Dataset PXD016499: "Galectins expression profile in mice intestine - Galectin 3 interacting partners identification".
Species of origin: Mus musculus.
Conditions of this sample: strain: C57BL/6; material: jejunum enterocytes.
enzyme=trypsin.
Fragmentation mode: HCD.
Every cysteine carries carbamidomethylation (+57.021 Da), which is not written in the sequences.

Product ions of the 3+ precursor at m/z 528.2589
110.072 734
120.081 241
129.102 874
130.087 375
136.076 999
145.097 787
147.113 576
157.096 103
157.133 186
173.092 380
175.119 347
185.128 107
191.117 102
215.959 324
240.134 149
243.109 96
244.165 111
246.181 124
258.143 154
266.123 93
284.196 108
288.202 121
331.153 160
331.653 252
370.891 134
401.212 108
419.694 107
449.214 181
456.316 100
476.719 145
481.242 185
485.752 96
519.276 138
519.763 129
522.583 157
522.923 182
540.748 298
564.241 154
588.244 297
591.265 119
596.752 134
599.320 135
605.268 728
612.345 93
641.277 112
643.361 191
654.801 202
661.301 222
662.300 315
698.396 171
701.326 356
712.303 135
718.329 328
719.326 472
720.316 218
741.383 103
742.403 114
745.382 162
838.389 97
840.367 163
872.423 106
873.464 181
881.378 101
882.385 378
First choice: [Acetyl]-RMEELHNQEVQK (prob. 0.55); alternatively another sequence or form (prob. 0.45)
Measured neutral mass: 1581.755 Da
Peaks accounted for: immonium H at 110.072, y1-H2O at 129.102, y1-NH3 at 130.087, y1 at 147.113, y2-NH3 at 258.143, b6²⁺ at 419.694, b7²⁺ at 476.719, p-NH3³⁺ at 522.583, p-NH3³⁺+i at 522.923, b8²⁺ at 540.748, b4 at 588.244, b9-NH3²⁺ at 596.752, b9²⁺ at 605.268, b10²⁺ at 654.801, b5 at 701.326, y6 at 745.382, b6 at 838.389